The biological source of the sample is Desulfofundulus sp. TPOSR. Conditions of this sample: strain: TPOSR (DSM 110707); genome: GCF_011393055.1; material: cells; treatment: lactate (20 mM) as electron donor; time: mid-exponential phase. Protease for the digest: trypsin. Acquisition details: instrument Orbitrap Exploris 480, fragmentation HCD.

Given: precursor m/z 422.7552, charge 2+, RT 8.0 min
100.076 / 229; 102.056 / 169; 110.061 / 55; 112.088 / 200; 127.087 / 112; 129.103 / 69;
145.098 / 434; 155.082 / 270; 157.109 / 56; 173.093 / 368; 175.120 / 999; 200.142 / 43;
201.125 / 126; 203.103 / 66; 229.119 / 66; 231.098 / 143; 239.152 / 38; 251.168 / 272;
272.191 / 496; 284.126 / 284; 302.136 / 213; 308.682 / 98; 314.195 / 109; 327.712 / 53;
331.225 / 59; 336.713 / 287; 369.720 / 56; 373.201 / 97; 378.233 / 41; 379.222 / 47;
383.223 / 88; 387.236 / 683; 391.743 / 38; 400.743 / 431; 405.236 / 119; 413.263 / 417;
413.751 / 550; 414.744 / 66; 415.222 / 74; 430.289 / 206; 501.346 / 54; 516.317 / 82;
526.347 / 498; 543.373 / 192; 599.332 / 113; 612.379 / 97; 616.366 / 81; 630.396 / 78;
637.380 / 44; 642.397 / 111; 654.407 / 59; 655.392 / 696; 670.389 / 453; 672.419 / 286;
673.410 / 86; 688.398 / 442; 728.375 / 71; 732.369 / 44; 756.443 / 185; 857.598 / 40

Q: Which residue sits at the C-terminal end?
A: Arginine (R).

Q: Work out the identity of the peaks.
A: 175.120 y1 +R, 331.225 y2 +R, 430.289 y3 +V, 543.373 y4 +I, 272.191 y4^2+, 672.419 y5 +E, 336.713 y5^2+, 387.236 y6^2+ +T, 173.093 b2 +AT, 302.136 b3 +E, 415.222 b4 +I, 670.389 b6 +VR, 157.109 y1-18, 314.195 y2-17, 413.263 y3-17, 526.347 y4-17, 654.407 y5-18, 655.392 y5-17, 327.712 y5-18^2+, 756.443 y6-17, 378.233 y6-18^2+, 155.082 b2-18, 284.126 b3-18, 145.098 a2, 642.397 a6, 413.751 precursor-18^2+, 203.103 internal TE-28, 231.098 internal TE, 102.056 imm. E, 112.088 imm. R-17

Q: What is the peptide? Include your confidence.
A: ATEIVRR [0.99]